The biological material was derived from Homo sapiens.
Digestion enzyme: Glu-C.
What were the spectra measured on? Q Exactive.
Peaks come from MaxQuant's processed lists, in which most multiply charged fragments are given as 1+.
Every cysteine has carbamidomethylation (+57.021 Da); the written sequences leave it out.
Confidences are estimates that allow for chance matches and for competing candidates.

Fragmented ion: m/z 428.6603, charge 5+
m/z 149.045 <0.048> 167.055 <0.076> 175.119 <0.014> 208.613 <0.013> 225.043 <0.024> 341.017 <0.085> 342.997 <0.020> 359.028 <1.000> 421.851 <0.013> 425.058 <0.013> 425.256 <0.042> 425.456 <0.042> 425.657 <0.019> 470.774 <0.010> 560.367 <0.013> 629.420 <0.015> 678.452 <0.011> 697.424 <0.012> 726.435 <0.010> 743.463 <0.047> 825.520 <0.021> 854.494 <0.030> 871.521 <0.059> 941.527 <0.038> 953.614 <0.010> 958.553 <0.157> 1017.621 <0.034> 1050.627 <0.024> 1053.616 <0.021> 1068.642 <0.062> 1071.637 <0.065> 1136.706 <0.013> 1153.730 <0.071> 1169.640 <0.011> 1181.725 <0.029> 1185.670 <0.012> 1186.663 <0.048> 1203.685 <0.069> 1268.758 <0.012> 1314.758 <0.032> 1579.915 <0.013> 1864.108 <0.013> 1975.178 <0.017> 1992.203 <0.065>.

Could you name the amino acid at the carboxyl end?
R, that is, arginine.

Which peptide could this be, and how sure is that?
FKRKHKKDISQNKRAVR
Confidence: 0.99

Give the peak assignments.
958.553 y8, 1153.730 a9, 1071.637 y9, 1992.203 y16, 1068.642 b8, 871.521 y7, 1186.663 y10, 743.463 y6, 425.456 precursor-NH3^5 iso1, 425.256 precursor-NH3^5, 941.527 y8-NH3, 1314.758 y11, 1181.725 b9, 1050.627 b8-H2O, 825.520 b6, 425.657 precursor-NH3^5 iso2, 1975.178 y16-NH3, 629.420 y5, 175.119 y1, 1864.108 y15, 425.058 precursor-H2O^5, 560.367 b4, 1579.915 y13, 697.424 b5, 1268.758 b10, 1169.640 y10-NH3, 470.774 y8-H2O++, 953.614 b7, 726.435 y6-NH3

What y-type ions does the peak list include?
y1, y5, y6, y7, y8, y9, y10, y11, y13, y15 and y16.

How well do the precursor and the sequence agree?
Calculation gives m/z 428.6605, hence an error of -0.5 ppm.

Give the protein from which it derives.
Heat shock 70 kDa protein 1-like (HSPA1L, P34931), residues 247 to 263; number of other genes with the same peptide: 1.

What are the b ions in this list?
b4, b5, b6, b7, b8, b9 and b10.